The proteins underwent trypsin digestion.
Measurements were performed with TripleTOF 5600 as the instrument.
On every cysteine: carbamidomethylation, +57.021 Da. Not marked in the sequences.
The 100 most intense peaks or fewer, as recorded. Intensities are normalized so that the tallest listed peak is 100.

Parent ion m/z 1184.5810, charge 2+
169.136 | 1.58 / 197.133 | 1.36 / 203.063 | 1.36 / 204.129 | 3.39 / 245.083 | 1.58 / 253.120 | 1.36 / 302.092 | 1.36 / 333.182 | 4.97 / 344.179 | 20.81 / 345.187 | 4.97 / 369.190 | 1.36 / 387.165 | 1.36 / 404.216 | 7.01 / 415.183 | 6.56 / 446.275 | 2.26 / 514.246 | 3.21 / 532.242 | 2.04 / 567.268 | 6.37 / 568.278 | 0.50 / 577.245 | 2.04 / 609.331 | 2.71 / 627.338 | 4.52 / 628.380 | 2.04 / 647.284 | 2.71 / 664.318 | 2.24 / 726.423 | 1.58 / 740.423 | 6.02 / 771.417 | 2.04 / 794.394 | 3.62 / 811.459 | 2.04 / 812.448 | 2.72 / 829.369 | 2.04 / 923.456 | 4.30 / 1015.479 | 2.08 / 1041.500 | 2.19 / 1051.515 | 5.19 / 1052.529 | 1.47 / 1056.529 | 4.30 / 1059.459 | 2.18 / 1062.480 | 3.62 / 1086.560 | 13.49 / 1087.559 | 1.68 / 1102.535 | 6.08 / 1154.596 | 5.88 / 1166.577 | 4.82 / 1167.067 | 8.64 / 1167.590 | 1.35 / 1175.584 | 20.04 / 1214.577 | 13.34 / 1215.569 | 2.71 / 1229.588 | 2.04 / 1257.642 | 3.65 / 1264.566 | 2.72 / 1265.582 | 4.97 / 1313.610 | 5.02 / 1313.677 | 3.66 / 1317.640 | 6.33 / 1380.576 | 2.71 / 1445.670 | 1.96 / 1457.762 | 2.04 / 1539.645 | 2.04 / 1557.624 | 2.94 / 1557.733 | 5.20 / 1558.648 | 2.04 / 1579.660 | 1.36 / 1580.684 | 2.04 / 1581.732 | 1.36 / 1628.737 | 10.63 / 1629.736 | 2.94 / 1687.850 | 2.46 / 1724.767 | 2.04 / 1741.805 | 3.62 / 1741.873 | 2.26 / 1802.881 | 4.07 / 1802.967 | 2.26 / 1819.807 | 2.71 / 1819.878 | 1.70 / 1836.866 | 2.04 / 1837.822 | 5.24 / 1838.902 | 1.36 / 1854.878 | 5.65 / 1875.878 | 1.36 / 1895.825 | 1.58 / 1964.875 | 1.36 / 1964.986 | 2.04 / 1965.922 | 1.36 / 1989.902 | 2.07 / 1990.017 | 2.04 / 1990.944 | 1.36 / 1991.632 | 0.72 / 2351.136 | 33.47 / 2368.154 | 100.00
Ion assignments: b2 at 245.08; y3 at 333.18; y4 at 404.22; b4 at 415.18; b5 at 514.25; y5 at 567.27; b6-H2O at 609.33; b6 at 627.34; b7 at 740.42; y7 at 794.39; b8 at 811.46; y8 at 923.46; y9 at 1051.52; b11 at 1154.60; precursor-H2O++ at 1175.58; y10 at 1214.58; b12 at 1317.64; y13 at 1557.73; y14 at 1628.74; y14 iso1 at 1629.74; y15-NH3 at 1724.77; y15 at 1741.81; y16-H2O at 1836.87; y16 at 1854.88; b17 at 1964.99; precursor at 2368.15
Putative IDs:
- DEGLVLLADEVYQENIYAEGK [firm, 99%]
Molecular formula: C105H162N24O38 | Monoisotopic mass: 2367.1482 Da | Matched intensity: 52% | Cleavages seen: 13 of 20 | Residues whose order the peaks leave open: D1-E2, G3-L4, D9-V11, N15-I16, E19-K21